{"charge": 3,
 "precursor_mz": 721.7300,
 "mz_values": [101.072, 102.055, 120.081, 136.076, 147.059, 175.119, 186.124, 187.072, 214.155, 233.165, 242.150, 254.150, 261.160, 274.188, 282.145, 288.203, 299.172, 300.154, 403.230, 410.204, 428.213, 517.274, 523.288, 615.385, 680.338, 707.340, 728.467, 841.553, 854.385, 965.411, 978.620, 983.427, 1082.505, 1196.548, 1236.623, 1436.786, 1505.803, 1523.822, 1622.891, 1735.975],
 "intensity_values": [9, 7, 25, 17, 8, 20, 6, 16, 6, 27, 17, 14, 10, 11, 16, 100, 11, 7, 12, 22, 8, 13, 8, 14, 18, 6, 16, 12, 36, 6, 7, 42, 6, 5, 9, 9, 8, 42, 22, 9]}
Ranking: none found
Neutral mass: 2162.168 Da

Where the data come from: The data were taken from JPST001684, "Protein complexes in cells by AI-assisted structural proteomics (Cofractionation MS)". The material is from Bacillus subtilis subsp. subtilis str. 168. Digest: trypsin. These spectra were measured on Q Exactive.